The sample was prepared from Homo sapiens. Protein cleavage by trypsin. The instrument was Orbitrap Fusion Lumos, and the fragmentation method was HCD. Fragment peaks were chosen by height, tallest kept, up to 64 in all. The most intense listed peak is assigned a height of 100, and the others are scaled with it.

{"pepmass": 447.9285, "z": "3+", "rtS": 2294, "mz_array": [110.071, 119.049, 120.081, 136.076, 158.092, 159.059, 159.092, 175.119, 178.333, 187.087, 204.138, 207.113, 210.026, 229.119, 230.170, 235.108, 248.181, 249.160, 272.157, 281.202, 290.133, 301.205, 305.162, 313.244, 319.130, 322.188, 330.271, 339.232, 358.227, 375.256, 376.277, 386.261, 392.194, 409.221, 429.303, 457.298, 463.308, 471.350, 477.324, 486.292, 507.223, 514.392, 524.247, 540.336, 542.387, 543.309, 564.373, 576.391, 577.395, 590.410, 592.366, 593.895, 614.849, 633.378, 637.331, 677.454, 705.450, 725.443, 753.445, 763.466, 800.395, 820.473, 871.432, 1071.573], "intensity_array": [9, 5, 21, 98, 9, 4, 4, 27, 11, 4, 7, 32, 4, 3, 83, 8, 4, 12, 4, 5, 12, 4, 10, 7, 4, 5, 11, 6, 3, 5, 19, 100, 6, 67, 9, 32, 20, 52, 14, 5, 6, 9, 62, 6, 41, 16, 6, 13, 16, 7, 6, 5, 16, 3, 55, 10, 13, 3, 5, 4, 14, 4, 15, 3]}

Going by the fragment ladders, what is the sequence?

The precursor m/z of 447.9285 at charge 3+ translates to a neutral mass of 1340.764 Da.

y series | from C-terminus | start H2O + H+ (19.018):
y1 175.119: +156.101 = R
y2 322.188: +147.069 = F
y3 409.221: +87.033 = S
y4 524.247: +115.026 = D
y5 637.331: +113.084 = L/I
y6 800.395: +163.064 = Y
y7 871.432: +71.037 = A
Mass difference, last y ion to MH+: 470.34 = a gap that fits K(+229.16) + L/I (order open)

b ladder (N-terminus first), start = proton (1.007):
b2 471.350: +470.343 = a gap that fits K(+229.16) + L/I (order open)
b3 542.387: +71.037 = A
b4 705.450: +163.063 = Y

These steps get as far as <gap 470.343>AYLDSFR, leaving the gaps open. L = Leu or Ile.

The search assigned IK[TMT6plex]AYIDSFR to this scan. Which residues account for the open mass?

470.343 Da is IK[TMT6plex], whose residues add up to 470.342.
The whole peptide comes to 1340.766 Da, against 1340.764 measured.

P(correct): 0.99
Fragment annotation: 120.081 F immonium, 136.076 Y immonium, 158.092 y1-17, 175.119 y1, 207.113 int AY-28, 229.119 int ID, 230.170 whole tag, 235.108 int AY, 305.162 y2-17, 322.188 y2, 392.194 y3-17, 409.221 y3, 429.303 int K[TMT6plex]A, 471.350 b2, 507.223 y4-17, 514.392 a3, 524.247 y4, 542.387 b3, 592.366 int K[TMT6plex]AY, 614.849 y8(2+), 637.331 y5, 677.454 a4, 705.450 b4, 800.395 y6, 871.432 y7